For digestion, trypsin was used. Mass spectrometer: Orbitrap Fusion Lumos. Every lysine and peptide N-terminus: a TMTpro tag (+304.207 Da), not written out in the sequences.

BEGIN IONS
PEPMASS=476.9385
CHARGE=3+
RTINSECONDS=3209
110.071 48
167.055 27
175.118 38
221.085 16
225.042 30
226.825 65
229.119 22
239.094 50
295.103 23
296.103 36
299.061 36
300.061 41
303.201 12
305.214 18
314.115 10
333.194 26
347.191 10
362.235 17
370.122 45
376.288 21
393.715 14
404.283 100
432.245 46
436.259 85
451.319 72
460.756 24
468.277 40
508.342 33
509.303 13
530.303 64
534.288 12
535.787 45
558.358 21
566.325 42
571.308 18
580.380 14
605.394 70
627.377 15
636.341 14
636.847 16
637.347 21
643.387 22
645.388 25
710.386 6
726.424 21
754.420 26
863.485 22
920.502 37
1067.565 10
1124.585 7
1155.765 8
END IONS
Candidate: GFGHT(-h2o)LGNALR (90%)
Mods: dehydration on T5 | Formula: C58[13C]7H102N18[15N]2O16 | Calculated monoisotopic mass: 1427.7958 Da | Precursor mass error: -1.5 ppm | Explained intensity: 33% | Precursor neutral mass: 1427.794 Da | Order taken from the database: G7-N8
Labelled peaks: {"y1 +R": 175.118, "y5": 530.303, "y6 +L": 643.387, "y7 +T(-h2o)": 726.424, "y8 +H": 863.485, "y8++": 432.245, "y9 +G": 920.502, "y9++": 460.756, "y10 +F": 1067.565, "y10++": 534.288, "b1 +G": 362.235, "b2 +F": 509.303, "b3 +G": 566.325, "b5++ +HT(-h2o)": 393.715, "b8++ +LGN": 535.787, "b9++ +A": 571.308, "b9-NH3": 1124.585, "imm. H": 110.071, "tag ion": 305.214}